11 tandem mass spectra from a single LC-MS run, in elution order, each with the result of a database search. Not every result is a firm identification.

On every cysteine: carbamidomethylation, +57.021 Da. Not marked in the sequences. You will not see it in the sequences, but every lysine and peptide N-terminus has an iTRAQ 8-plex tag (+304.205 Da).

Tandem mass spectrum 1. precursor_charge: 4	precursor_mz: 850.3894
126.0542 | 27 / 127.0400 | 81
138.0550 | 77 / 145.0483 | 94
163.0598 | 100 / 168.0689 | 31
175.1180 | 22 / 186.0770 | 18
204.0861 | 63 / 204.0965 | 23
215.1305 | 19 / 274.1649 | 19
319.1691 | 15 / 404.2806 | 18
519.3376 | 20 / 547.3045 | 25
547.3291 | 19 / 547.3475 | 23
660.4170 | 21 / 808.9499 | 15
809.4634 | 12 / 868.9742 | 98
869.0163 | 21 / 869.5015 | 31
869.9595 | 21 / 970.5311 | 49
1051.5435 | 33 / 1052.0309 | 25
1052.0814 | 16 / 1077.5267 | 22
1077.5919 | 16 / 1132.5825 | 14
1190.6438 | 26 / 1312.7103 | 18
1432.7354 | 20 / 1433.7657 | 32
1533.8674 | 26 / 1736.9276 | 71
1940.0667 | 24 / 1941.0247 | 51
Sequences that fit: no peptide assigned
Neutral mass: 3397.528 Da

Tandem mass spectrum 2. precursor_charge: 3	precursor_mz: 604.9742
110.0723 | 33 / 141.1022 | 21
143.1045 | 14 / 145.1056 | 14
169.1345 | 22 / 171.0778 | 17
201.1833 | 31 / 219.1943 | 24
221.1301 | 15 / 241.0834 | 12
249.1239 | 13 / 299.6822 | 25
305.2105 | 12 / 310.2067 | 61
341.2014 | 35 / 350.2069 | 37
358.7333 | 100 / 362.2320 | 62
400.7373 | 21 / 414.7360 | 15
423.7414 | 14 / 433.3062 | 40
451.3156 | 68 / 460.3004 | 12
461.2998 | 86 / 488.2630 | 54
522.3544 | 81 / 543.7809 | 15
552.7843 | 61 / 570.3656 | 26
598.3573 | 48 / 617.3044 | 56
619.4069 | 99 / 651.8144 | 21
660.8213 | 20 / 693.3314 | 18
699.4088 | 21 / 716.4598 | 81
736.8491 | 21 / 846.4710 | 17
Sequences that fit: no reliable match
Neutral mass: 1811.901 Da

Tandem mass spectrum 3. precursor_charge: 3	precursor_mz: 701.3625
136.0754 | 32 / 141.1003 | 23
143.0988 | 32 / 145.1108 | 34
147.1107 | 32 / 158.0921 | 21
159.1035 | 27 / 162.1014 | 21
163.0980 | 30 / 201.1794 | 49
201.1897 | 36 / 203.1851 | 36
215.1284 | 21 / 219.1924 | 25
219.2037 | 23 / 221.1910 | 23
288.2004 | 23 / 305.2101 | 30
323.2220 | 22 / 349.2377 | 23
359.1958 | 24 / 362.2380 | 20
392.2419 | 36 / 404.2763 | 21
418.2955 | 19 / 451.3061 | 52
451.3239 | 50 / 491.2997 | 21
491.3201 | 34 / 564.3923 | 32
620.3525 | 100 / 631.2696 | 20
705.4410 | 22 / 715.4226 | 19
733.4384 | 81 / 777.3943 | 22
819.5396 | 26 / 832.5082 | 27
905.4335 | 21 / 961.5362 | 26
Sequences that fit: not identified
Neutral mass: 2101.066 Da

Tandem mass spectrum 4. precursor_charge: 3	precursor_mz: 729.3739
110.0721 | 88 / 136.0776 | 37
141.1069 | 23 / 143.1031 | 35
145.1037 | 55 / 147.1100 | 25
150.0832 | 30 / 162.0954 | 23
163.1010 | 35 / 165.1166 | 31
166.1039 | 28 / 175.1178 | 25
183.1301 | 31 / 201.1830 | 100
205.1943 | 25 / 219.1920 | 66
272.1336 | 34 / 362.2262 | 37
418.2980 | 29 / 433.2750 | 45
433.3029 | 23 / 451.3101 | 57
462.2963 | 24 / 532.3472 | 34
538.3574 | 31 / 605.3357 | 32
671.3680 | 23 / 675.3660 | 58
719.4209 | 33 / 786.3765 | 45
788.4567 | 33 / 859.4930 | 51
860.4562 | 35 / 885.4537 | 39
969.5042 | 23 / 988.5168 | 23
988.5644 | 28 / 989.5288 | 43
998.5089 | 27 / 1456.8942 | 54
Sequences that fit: unknown
Neutral mass: 2185.100 Da

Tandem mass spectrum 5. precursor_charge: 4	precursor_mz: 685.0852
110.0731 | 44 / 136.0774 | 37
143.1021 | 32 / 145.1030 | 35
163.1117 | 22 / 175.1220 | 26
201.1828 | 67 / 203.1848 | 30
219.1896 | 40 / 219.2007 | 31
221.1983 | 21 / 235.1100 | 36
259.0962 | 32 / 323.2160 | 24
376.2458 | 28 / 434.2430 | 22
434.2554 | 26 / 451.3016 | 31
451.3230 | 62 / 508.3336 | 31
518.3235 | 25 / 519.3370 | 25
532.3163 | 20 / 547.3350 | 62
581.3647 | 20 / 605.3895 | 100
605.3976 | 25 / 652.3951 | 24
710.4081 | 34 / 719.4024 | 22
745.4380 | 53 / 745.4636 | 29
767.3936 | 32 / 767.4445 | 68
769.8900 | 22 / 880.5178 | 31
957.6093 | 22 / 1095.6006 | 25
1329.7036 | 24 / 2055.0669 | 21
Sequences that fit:
1. ELYGIGSGSTAADFDDNDPGK (probable)
Neutral mass: 2736.312 Da
Peak labels:
  136.0774 Y immonium
  434.2554 b1
  451.3230 y1
  508.3336 y2
  519.3370 a2
  547.3350 b2
  605.3895 y3
  710.4081 b3
  880.5178 b5

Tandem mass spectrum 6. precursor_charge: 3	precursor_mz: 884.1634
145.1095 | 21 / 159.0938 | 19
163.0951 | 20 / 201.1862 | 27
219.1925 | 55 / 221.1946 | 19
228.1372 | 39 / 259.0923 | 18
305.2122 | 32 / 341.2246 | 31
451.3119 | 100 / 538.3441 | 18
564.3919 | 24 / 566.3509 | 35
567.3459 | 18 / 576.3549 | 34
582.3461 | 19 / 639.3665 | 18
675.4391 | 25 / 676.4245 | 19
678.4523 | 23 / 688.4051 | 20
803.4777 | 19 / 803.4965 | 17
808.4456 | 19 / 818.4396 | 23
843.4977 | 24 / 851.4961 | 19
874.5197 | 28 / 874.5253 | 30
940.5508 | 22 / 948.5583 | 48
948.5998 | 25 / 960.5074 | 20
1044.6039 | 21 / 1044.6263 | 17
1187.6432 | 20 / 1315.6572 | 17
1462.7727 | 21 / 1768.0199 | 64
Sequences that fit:
1. ATVVQASTIFYDTPATLDK via the M+1 peak (probable)
Neutral mass: 2649.468 Da (M+1 peak)
Peak labels:
  305.2122 intact tag
  451.3119 y1
  566.3509 y2
  576.3549 b3
  675.4391 b4
  803.4965 b5
  851.4961 y5
  874.5253 b6
  948.5583 y6
  1044.6039 b8-H2O

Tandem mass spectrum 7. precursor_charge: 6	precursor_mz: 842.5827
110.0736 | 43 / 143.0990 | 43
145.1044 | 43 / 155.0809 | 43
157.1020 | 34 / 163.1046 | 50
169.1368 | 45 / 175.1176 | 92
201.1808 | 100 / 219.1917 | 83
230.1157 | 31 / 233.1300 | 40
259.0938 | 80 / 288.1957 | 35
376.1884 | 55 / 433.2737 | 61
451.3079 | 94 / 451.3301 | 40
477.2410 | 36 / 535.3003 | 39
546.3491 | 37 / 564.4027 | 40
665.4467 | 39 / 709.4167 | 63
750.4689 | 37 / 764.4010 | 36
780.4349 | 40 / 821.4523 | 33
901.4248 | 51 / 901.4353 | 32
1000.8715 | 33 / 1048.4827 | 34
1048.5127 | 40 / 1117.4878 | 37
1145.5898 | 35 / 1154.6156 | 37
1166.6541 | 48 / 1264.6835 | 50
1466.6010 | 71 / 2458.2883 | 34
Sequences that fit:
1. TENHDFCEEVSSCPVASGDFVISHTQTLPSFTPPGSYTLK (uncertain)
Neutral mass: 5049.453 Da
Peak labels:
  110.0736 H immonium
  535.3003 b2
  564.4027 y2
  665.4467 y3
  901.4353 b5
  1048.5127 b6
  1166.6541 y8
  1466.6010 b9

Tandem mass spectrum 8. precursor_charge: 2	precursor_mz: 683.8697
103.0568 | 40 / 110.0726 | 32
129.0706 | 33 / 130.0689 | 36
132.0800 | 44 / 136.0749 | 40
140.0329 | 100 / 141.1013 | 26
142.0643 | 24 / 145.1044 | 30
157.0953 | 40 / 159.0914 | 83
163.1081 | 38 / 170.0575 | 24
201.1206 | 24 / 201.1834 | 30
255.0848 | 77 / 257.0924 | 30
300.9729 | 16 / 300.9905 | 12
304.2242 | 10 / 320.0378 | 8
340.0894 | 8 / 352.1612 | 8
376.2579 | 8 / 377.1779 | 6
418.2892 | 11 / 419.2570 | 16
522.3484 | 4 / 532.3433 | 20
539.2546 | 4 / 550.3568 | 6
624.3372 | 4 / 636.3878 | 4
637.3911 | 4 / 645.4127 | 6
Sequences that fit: unassigned
Neutral mass: 1365.725 Da

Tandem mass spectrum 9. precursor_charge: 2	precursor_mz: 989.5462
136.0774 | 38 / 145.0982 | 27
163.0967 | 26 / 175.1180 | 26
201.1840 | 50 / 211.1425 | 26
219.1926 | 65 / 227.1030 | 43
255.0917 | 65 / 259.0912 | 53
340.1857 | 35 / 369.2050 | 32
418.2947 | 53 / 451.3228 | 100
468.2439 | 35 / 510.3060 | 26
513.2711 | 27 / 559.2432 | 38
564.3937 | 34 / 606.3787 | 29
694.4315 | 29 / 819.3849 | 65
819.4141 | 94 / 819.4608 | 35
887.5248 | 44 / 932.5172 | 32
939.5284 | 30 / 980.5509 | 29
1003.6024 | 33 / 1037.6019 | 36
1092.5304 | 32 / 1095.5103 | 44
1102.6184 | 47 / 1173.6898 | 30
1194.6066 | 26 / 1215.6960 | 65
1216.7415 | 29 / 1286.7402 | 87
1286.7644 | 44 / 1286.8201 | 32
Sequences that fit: unidentified
Neutral mass: 1977.078 Da

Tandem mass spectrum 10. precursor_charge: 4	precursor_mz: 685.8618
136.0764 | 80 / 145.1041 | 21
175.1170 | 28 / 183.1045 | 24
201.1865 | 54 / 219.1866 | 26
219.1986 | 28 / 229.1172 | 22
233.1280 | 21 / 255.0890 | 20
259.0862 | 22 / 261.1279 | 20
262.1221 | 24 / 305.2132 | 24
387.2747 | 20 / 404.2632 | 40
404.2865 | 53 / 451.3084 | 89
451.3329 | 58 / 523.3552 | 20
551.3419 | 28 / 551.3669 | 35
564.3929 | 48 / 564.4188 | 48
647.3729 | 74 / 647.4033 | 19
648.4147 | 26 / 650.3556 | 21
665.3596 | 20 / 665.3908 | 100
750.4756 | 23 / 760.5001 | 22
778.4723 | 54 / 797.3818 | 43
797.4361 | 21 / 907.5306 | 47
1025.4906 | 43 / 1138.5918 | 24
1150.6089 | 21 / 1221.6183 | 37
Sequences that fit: none found
Neutral mass: 2739.418 Da

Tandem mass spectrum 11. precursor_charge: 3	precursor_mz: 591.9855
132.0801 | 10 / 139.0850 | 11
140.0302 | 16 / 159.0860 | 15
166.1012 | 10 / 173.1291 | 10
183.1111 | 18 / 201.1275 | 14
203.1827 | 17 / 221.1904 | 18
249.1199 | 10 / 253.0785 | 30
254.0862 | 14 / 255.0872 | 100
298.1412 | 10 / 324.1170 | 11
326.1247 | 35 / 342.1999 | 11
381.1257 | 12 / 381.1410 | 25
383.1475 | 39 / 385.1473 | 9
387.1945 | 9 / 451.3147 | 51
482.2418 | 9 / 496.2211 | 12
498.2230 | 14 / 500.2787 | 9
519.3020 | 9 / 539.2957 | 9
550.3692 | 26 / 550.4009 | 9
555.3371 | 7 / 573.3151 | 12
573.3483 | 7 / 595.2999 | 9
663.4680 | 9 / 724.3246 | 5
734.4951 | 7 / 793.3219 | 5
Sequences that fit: unidentified
Neutral mass: 1772.935 Da

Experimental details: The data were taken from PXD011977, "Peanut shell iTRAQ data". Source species: Arachis hypogaea. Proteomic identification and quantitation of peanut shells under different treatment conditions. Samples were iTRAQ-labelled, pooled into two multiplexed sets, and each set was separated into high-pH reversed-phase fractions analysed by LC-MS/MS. Sample conditions: run type: fraction series; material: shell; extract: high-pH reversed-phase peptide fraction; itraq channels: mixed treatment conditions. enzyme=trypsin. Acquisition was done on TripleTOF 5600.